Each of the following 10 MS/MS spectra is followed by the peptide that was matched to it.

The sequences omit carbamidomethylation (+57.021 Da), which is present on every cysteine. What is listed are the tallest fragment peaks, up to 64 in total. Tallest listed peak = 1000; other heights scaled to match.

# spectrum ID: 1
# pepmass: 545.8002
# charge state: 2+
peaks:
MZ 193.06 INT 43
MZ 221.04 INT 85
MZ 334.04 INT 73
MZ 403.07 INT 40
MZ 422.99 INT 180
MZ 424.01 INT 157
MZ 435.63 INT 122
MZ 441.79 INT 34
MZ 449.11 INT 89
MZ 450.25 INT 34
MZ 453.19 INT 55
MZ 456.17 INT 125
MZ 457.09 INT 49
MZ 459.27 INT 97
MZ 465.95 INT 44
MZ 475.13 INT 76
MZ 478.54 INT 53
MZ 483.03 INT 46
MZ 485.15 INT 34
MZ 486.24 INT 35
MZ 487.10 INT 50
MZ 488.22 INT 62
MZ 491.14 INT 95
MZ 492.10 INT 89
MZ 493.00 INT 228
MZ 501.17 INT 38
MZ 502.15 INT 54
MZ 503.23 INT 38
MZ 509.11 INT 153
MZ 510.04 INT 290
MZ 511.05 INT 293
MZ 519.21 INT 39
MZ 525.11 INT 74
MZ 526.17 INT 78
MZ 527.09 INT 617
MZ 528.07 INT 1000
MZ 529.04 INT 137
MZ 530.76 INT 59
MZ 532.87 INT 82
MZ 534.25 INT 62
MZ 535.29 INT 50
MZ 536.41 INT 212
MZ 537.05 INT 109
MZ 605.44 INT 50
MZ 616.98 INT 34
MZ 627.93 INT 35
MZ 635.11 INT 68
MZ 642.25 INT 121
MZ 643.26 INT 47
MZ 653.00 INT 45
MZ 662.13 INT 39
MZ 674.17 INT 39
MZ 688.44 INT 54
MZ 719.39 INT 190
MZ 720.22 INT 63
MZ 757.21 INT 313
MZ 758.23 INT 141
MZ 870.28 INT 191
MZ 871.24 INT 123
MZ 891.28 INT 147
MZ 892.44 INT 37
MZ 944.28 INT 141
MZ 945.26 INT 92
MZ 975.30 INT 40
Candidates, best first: {"GYIDWPLVK": "firm"}
Monoisotopic mass: 1089.5859 Da | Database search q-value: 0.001 | Protein: NADH:flavin oxidoreductase/NADH oxidase N-terminal domain-containing protein (KP509_34G043100, A0A8T2QKV0) | Position in protein: 369-377 | Species: Ceratopteris richardii | Residues whose order the peaks leave open: G1-Y2, P6-V8
Interpreted peaks: y6 757.21, y7 870.28, y6 13C 758.23, b8 944.28, y4 456.17, y7 13C 871.24, y7++ 435.63, y5 642.25, b8 13C 945.26, b4 449.11, b2 221.04, b3 334.04, b5 635.11, y4 13C 457.09, y5 13C 643.26, a2 193.06, b5-H2O 616.98, b4 13C 450.25

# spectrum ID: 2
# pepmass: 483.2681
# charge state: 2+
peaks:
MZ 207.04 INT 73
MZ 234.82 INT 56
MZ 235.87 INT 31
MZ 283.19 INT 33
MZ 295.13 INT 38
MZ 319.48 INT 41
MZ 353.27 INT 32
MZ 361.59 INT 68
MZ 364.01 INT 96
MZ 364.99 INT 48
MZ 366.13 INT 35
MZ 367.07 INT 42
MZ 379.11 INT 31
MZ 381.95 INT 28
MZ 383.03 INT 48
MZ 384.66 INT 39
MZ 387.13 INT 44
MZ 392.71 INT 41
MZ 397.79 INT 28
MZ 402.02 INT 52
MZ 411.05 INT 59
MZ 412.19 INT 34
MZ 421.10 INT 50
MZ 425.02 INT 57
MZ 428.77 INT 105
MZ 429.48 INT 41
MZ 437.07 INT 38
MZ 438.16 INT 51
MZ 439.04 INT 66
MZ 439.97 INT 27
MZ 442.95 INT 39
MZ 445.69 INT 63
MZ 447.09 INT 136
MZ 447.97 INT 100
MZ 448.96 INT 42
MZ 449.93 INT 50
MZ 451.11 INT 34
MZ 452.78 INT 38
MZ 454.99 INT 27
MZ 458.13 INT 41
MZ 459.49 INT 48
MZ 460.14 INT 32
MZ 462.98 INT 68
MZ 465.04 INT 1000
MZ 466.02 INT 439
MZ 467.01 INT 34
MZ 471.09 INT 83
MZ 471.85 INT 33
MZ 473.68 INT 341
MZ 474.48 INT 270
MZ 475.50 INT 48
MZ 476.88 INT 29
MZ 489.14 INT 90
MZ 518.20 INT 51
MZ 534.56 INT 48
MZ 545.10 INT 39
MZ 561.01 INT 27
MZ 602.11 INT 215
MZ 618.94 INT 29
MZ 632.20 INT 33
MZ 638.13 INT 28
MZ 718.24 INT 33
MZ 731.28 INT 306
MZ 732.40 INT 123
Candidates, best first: {"AYELGLATK": "firm"}
Monoisotopic mass: 964.5229 Da | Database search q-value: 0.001 | Residues whose order the peaks leave open: A1-Y2, G5-A7, T8-K9
Interpreted peaks: y7 731.28, y6 602.11, y7 13C 732.40, b3 364.01, y5 489.14, y5-H2O 471.09, a2 207.04, b7 718.24

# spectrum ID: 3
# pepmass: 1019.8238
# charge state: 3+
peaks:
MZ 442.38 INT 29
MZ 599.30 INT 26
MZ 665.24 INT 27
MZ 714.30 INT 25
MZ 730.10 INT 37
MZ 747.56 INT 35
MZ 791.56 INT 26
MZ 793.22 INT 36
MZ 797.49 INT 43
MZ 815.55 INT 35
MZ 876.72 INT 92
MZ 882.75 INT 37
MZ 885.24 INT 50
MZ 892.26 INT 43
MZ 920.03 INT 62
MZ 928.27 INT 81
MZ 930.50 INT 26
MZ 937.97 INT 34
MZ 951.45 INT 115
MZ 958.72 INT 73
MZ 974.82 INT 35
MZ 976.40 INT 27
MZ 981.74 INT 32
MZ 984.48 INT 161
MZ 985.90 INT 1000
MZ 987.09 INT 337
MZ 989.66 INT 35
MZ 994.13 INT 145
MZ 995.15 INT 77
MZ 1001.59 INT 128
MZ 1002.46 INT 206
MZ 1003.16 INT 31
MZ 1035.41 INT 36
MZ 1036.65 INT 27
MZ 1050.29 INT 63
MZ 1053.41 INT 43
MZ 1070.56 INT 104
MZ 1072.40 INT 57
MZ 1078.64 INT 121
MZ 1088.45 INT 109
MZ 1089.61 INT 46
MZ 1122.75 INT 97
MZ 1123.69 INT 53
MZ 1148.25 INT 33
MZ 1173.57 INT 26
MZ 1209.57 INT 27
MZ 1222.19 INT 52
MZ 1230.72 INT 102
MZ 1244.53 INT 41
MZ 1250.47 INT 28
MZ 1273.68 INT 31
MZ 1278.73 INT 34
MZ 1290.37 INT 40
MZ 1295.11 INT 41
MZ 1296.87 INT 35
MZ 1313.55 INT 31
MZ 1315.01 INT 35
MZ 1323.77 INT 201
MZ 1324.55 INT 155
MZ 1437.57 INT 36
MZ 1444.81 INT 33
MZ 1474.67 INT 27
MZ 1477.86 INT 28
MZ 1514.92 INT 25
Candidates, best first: {"ALDIGEDTSSVPGQGQTADVNPNDSTVNKK": "good"}
Monoisotopic mass: 3056.4534 Da | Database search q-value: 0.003 | Protein: Uncharacterized protein (KP509_34G030300, A0A8T2QK03) | Position in protein: 181-210 | Species: Ceratopteris richardii | Residues whose order the peaks leave open: A1-E6, D7-T8, S10-V11, P12-N21, P22-N23, D24-K30
Interpreted peaks: y19++ 985.90, y9 1002.46, y9-H2O 984.48, y21++ 1078.64, b11 1088.45, b11-H2O 1070.56, y18-H2O++ or y18-NH3++ 928.27, b11 13C 1089.61, b8 815.55, b6 599.30, y7 791.56

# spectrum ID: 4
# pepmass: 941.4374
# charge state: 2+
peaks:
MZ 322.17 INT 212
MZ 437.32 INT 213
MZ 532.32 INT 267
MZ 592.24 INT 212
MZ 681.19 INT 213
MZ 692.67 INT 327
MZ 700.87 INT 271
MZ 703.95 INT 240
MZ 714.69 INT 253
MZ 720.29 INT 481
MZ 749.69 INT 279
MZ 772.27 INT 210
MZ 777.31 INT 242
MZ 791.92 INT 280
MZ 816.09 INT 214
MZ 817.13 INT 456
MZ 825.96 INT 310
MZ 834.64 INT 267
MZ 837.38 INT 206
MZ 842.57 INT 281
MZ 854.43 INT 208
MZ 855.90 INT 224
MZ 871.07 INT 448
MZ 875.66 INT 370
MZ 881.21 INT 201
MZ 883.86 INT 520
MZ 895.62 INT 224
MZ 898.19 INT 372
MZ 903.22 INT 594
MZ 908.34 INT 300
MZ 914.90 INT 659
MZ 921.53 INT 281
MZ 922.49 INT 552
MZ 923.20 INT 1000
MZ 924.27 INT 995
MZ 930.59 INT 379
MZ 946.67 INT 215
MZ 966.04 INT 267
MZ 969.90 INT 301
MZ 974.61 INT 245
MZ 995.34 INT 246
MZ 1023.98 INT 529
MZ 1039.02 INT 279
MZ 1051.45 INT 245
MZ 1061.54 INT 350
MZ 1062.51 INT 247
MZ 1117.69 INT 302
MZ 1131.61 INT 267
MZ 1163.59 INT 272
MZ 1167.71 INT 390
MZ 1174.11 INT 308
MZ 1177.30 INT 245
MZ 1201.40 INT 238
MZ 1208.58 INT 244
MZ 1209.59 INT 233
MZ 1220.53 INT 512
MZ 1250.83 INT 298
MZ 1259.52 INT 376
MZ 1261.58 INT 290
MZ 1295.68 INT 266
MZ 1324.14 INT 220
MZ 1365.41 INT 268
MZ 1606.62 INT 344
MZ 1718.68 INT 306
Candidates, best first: {"DVLDGSSFHFMEQLEK": "firm"}
Monoisotopic mass: 1880.8615 Da | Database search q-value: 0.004 | Protein: phosphoglycerate mutase (2,3-diphosphoglycerate-independent) (KP509_03G047400, A0A8T2V3S1) | Position in protein: 172-187 | Species: Ceratopteris richardii | Residues whose order the peaks leave open: L3-D4, G5-S6, H9-F10, M11-E12, Q13-L14, E15-K16
Interpreted peaks: y15++ 883.86, y12++ 720.29, y8 1061.54, b14 1606.62, b12 1365.41, y14++ 834.64, y10 1295.68, y8 13C 1062.51, y9 1208.58, y6 777.31, y9 13C 1209.59

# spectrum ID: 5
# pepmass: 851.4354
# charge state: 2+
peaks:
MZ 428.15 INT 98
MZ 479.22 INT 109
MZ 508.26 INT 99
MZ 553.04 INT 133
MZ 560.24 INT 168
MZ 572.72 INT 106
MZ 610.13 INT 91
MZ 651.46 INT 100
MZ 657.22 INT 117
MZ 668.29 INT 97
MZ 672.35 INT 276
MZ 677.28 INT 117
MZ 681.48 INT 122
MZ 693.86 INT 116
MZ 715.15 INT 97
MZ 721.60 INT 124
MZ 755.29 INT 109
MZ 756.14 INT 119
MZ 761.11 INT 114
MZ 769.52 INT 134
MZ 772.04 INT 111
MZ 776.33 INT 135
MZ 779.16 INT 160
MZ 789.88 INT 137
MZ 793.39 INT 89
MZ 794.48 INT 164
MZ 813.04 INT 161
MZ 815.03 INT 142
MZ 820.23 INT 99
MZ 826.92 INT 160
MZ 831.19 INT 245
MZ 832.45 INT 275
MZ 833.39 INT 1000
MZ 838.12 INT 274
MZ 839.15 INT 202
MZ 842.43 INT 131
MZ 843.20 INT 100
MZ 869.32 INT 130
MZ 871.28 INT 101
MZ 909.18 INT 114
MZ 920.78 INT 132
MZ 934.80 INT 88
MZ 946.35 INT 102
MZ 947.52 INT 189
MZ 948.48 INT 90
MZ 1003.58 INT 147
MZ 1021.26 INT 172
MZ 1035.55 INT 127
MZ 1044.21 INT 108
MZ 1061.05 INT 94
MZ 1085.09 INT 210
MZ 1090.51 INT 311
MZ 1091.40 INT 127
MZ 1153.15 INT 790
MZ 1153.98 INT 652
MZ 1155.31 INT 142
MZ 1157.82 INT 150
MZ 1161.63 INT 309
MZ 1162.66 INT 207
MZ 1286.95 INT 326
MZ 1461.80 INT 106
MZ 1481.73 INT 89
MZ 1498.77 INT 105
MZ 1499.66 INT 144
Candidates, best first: {"ALNEIASGLGTDQDLGK": "firm"}
Monoisotopic mass: 1700.8581 Da | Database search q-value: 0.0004 | Residues whose order the peaks leave open: A1-E4, T11-D12, Q13-L15, G16-K17
Interpreted peaks: y8 833.39, y11 1090.51, y12 1161.63, y12 13C 1162.66, y5 560.24, y10 1003.58, y7 776.33, prec-H2O++ 842.43, b9 869.32, y11 13C 1091.40, b7-H2O 681.48, y6-H2O 657.22, b15 1498.77, y9 946.35, b4 428.15, b15-NH3 1481.73

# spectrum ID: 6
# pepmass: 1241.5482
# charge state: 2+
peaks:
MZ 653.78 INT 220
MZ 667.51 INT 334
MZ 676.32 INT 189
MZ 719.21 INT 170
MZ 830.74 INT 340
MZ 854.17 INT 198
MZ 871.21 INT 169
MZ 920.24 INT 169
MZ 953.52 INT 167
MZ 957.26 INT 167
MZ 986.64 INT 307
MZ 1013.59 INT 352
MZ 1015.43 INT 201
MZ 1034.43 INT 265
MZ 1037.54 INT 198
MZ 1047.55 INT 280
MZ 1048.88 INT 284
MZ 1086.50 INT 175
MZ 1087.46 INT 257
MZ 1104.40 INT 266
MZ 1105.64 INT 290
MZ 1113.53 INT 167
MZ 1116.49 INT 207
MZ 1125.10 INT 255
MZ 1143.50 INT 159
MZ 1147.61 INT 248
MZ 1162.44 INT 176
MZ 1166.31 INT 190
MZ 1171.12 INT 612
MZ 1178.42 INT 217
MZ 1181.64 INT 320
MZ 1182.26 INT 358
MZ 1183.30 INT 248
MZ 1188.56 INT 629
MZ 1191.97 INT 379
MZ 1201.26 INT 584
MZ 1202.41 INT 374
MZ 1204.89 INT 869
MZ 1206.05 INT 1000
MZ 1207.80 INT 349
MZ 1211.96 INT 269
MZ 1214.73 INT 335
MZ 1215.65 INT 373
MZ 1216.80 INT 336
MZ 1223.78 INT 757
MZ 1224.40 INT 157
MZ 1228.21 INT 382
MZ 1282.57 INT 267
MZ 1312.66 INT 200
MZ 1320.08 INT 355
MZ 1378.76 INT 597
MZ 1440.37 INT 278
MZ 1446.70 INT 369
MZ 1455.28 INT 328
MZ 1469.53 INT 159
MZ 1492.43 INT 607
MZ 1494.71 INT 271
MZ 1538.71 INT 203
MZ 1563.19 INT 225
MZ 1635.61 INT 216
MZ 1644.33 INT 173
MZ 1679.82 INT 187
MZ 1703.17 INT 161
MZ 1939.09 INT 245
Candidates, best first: {"SAEMVTDEGAIYVTSNM[+15.9949]GYNWK": "good"}
Monoisotopic mass: 2481.0828 Da | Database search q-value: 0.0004 | Protein: Photosystem II stability/assembly factor (KP509_10G037400, A0A8T2U0Z2) | Position in protein: 205-226 | Species: Ceratopteris richardii | Residues whose order the peaks leave open: S1-G9, A10-I11, S15-M17, G18-K22
Interpreted peaks: y11 1378.76, y10 1215.65, y10 13C 1216.80, y5 667.51, b11 1104.40, y9 1116.49, y8 1015.43, b11-H2O 1086.50, b9 920.24

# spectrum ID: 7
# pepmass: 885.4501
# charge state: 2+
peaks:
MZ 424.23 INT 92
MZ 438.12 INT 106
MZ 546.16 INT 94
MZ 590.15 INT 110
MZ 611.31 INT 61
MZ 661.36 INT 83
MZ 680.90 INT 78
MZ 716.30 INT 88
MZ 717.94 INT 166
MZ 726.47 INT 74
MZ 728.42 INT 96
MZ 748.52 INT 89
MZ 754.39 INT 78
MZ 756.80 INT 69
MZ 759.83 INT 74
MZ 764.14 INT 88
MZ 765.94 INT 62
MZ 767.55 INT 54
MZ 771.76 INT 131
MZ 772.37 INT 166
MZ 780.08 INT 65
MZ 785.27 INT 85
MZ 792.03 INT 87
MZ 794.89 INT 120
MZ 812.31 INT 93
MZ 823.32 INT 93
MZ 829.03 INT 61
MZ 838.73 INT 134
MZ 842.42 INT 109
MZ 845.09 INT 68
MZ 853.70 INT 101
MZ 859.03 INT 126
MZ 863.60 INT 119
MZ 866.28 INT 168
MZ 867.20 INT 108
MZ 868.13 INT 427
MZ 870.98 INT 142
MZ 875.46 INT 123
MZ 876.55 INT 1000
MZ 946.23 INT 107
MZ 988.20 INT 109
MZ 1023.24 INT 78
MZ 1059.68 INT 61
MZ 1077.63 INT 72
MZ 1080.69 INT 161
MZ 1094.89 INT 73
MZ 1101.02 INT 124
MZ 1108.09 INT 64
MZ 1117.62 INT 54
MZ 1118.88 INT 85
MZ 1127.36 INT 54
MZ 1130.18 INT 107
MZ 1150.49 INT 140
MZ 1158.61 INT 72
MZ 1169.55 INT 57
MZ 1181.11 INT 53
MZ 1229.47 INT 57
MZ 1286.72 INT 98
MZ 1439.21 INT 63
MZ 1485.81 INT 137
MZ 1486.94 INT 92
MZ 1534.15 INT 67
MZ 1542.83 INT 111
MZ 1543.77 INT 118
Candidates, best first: {"QVGPPSSEILTAEEGQK": "good"}
Monoisotopic mass: 1768.8843 Da | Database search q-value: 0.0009 | Residues whose order the peaks leave open: Q1-V2, P4-S7, E8-I9, L10-T11, E13-K17
Interpreted peaks: prec-H2O++ 876.55, y14 1485.81, y8 875.46, y15 13C 1543.77, y15 1542.83, y5 590.15, y14 13C 1486.94, y6 661.36, a8 754.39, y10 1117.62

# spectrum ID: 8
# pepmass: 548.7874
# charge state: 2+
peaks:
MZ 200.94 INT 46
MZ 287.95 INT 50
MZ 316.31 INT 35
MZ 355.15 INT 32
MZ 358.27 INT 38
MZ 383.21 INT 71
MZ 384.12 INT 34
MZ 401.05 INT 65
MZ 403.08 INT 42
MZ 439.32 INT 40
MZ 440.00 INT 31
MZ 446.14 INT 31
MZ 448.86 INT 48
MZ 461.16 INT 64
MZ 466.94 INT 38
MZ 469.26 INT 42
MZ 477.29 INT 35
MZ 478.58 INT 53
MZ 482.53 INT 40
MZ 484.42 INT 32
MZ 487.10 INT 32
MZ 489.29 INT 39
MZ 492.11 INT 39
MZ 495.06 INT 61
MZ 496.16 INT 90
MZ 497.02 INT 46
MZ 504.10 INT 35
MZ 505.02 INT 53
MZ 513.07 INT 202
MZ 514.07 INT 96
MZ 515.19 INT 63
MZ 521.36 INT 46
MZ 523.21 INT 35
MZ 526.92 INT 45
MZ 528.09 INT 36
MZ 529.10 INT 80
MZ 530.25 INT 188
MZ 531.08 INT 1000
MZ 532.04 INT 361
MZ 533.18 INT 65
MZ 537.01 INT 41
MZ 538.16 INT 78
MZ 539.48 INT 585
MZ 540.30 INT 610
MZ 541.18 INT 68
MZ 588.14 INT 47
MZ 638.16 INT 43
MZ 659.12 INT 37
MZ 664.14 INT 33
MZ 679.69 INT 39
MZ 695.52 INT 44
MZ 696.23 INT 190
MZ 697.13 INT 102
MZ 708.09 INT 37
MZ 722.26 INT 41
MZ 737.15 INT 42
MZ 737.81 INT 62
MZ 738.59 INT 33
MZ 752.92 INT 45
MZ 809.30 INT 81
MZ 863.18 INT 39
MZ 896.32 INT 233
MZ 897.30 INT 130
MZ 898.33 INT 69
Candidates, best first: {"AESLFPAFSK": "good"}
Monoisotopic mass: 1095.5601 Da | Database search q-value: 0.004 | Protein: NAD(P)-binding domain-containing protein (KP509_28G042600, A0A8T2RDC5) | Position in protein: 105-114 | Species: Ceratopteris richardii | Residues whose order the peaks leave open: F5-F8, S9-K10
Interpreted peaks: prec-H2O++ 539.48, y8 896.32, y9++ 513.07, y6 696.23, b5-H2O 530.25, y8 13C 897.30, y6 13C 697.13, y7 809.30, b4-H2O 383.21, b4 401.05, b3 287.95, b2 200.94, b8 863.18

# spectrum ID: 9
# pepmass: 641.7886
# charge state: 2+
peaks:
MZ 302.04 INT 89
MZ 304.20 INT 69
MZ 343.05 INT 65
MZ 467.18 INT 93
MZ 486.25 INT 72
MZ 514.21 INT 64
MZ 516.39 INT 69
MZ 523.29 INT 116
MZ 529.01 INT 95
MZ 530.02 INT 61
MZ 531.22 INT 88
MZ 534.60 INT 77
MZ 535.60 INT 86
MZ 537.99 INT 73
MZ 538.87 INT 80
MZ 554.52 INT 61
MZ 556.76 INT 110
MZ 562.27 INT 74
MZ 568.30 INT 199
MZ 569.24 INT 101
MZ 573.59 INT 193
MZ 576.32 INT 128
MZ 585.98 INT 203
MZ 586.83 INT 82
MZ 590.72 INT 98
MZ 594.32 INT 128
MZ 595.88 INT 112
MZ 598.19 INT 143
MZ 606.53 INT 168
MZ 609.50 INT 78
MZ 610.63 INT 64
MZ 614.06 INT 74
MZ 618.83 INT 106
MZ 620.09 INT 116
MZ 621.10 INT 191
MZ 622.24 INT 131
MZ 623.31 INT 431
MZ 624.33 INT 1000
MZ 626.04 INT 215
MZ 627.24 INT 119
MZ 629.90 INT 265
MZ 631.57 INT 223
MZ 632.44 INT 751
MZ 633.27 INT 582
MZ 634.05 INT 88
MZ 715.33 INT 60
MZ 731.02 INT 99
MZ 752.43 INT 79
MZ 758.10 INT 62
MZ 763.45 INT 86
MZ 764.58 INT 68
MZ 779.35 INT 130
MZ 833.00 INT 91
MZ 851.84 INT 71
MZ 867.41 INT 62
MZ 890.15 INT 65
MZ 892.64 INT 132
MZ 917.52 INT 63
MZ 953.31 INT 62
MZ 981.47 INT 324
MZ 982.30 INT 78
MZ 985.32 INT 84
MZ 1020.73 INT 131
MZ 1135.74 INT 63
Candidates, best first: {"WDNDLATYER": "firm"}
Monoisotopic mass: 1281.5626 Da | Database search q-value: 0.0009 | Protein: transketolase (KP509_24G032100, A0A8T2RVS4) | Position in protein: 459-468 | Species: Ceratopteris richardii | Residues whose order the peaks leave open: W1-D2, L5-A6, E9-R10
Interpreted peaks: prec-H2O++ 632.44, y8 981.47, y4 568.30, y3 467.18, b2 302.04, b4 531.22, y6 752.43, y8 13C 982.30, y2 304.20, b4-NH3 514.21, y7 867.41, b6 715.33

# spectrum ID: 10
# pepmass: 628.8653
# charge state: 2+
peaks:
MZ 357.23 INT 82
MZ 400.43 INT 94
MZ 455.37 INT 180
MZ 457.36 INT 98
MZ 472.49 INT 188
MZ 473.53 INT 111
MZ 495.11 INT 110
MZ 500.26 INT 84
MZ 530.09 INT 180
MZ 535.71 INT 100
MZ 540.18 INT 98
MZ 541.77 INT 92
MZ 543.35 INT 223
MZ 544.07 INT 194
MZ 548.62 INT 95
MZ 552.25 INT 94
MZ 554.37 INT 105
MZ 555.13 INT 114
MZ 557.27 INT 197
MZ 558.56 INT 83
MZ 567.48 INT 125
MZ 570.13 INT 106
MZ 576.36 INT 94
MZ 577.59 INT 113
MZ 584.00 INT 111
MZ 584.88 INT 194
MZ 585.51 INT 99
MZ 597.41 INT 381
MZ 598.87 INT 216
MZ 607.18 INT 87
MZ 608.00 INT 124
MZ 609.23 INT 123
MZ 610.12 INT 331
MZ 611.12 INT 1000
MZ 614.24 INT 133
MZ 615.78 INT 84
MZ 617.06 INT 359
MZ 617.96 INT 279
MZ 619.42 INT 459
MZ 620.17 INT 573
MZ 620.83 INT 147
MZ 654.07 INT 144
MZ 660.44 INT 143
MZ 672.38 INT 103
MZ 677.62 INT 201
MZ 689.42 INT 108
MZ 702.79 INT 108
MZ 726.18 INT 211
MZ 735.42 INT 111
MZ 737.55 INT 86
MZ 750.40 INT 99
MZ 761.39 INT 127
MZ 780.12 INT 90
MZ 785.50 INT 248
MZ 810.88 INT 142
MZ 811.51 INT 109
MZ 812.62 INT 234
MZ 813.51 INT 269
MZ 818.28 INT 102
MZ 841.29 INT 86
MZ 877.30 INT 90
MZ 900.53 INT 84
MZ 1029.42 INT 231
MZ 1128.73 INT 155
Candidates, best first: {"KDLDLSLPSIR": "good"}
Monoisotopic mass: 1255.7136 Da | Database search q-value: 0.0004 | Protein: Protein disulfide-isomerase (KP509_01G011100, A0A8T2VI33) | Position in protein: 206-216 | Species: Ceratopteris richardii | Residues whose order the peaks leave open: D2-L3, D4-R11
Interpreted peaks: prec-H2O++ 620.17, y7 or b7 785.50, y4 or b4 472.49, b4-NH3 or y4-NH3 455.37, y10 1128.73, b5-H2O or y5-H2O 567.48, y6 or b6 672.38, y5 or b5 585.51, y8 900.53, b3 357.23

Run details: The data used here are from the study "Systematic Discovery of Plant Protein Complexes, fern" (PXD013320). In terms of species, the sample is from Ceratopteris richardii. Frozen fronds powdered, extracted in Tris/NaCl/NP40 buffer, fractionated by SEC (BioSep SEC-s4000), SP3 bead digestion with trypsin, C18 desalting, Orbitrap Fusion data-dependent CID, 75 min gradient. Digest: trypsin. Note that the instrument was Orbitrap Fusion. Fragment m/z values are accurate only to about 0.5.